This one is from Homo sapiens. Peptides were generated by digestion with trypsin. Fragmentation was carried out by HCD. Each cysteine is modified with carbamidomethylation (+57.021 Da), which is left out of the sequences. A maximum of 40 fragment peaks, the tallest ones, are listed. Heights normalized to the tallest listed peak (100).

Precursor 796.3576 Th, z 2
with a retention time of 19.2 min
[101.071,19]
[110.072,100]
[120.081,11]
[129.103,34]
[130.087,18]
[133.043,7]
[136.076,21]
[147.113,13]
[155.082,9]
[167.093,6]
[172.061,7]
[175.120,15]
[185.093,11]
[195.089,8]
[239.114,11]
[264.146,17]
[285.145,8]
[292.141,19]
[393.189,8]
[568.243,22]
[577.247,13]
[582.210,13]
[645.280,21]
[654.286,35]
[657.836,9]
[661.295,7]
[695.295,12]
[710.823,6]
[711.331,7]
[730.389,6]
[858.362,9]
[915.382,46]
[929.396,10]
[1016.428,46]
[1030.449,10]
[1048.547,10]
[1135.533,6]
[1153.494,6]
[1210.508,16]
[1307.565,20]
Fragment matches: 175.120 -> y1 | 582.210 -> y4 | 695.295 -> y5 | 858.362 -> y6 | 915.382 -> y7 | 1016.428 -> y8 | 1153.494 -> y9 | 577.247 -> y9++ | 1210.508 -> y10 | 1307.565 -> y11 | 654.286 -> y11++ | 710.823 -> y12++ | 172.061 -> b1 | 285.145 -> b2 | 568.243 -> y9-H2O++ | 645.280 -> y11-H2O++ | 155.082 -> PG internal | 167.093 -> GH-CO internal | 195.089 -> GH internal | 239.114 -> HT internal | 292.141 -> PGH internal | 393.189 -> PGHT internal | 110.072 -> imm H | 133.043 -> imm C(cam) | 136.076 -> imm Y | 711.331 -> y12++ iso1
Best candidate: [Acetyl]-ELPGHTGYLSCCR (very strong)
Modified residues: acetylation on the N-terminus
Calculated mass: 1590.6919 Da
Explained intensity: 73%
Cleavages seen: 10 of 12
Measured neutral mass: 1590.701 Da
Order not fixed by the main ion series: S10-C12